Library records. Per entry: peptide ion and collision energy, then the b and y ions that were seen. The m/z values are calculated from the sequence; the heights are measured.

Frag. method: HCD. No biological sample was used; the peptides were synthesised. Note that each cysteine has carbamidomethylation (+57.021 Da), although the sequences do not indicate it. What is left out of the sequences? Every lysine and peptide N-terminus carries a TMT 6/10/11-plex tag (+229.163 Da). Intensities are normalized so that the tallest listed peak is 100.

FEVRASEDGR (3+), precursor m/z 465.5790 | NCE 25
{175.119, 3}[y1] {232.140, 75}[y2] {347.167, 4}[y3] {377.239, 3}[b1]
{381.229, 6}[b4++] {416.748, 1}[b5++] {445.228, 82}[y8++] {476.210, 2}[y4]
{506.281, 42}[b2] {524.785, 5}[b7++] {563.242, 4}[y5] {582.298, 100}[b8++]
{605.350, 2}[b3] {610.809, 5}[b9++] {634.279, 7}[y6]

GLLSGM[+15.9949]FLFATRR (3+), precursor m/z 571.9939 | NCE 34
{166.114, 7}[y2++] {175.119, 100}[y1] {216.638, 4}[y3++] {252.156, 6}[y4++]
{325.690, 23}[y5++] {382.232, 26}[y6++] {400.276, 13}[b2] {432.268, 13}[y3]
{455.767, 27}[y7++] {503.305, 24}[y4] {513.360, 22}[b3] {600.392, 16}[b4]
{650.373, 41}[y5] {657.413, 54}[b5] {763.457, 14}[y6] {770.431, 22}[b12++]
{804.449, 46}[b6] {951.517, 21}[b7]

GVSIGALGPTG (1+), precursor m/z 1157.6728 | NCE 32
{274.140, 7}[y3] {287.192, 4}[b1] {386.260, 18}[b2] {473.292, 32}[b3]
{586.376, 31}[b4] {643.398, 54}[b5] {714.435, 100}[b6] {827.519, 70}[b7]
{884.540, 47}[b8]

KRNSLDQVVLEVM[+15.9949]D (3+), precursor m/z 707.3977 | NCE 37
{134.045, 2}[y1] {281.080, 42}[y2] {294.218, 3}[b1++] {372.268, 1}[b2++]
{380.149, 7}[y3] {429.290, 2}[b3++] {472.806, 2}[b4++] {529.348, 5}[b5++]
{586.861, 98}[b6++] {650.891, 88}[b7++] {700.425, 100}[b8++] {749.959, 91}[b9++]
{806.501, 38}[b10++] {871.022, 47}[b11++] {920.556, 2}[b12++] {1172.715, 3}[b6]
{1399.842, 1}[b8]

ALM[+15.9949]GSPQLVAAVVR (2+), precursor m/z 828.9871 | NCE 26
{175.119, 88}[y1] {274.187, 12}[y2] {301.207, 100}[b1] {373.256, 12}[y3]
{414.291, 90}[b2] {444.293, 12}[y4] {515.330, 29}[y5] {561.327, 48}[b3]
{614.398, 14}[y6] {618.348, 14}[b4] {705.380, 74}[b5] {930.492, 14}[b7]
{952.594, 100}[y9] {1039.626, 21}[y10] {1043.576, 14}[b8] {1096.647, 69}[y11]
{1142.644, 29}[b9] {1213.681, 19}[b10] {1243.683, 45}[y12] {1284.718, 14}[b11]
{1356.767, 48}[y13] {1383.787, 17}[b12] {1482.855, 33}[b13]